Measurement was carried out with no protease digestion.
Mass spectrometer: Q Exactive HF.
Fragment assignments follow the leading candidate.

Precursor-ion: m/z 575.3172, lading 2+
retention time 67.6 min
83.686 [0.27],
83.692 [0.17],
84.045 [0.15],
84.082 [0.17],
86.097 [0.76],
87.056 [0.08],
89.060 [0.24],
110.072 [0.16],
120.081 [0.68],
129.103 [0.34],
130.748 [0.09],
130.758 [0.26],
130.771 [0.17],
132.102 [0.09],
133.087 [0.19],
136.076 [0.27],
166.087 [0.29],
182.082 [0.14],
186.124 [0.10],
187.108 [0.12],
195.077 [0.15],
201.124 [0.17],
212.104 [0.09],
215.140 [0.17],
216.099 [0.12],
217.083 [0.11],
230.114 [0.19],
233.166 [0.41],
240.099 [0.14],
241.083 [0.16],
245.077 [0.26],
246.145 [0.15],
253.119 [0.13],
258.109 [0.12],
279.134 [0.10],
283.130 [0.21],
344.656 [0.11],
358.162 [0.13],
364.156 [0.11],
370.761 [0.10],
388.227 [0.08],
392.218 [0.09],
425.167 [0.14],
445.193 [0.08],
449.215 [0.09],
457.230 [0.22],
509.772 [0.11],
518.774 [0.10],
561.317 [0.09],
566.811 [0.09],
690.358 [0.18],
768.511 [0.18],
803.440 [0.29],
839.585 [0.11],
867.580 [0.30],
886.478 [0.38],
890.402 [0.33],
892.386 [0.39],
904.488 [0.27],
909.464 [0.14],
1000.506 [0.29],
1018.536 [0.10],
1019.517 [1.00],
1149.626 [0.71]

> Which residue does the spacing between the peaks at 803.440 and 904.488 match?
The step is 101.048; threonine (T) has residue mass 101.048 and matches it.

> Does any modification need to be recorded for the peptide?
Negative.

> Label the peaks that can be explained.
132.10 → y1 +L
246.15 → y2 +N
561.32 → b4
690.36 → b5 +E
803.44 → b6 +L
904.49 → b7 +T
1018.54 → b8 +N
509.77 → b8++
886.48 → b7-H2O
566.81 → precursor-NH3++
1149.63 → precursor
84.05 → immonium E-H2O
84.08 → immonium K-NH3
86.10 → immonium L/I
87.06 → immonium N
120.08 → immonium F

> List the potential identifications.
KRFEELTNL
Posterior probability: 99%
Other candidates: none close

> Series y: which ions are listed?
y1 and y2.

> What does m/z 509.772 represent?
m/z 509.772 = b8++; the first 8 residues (KRFEELTN), charge 2+.

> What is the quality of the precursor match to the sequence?
Calculation gives m/z 575.3168, hence an error of +0.8 ppm.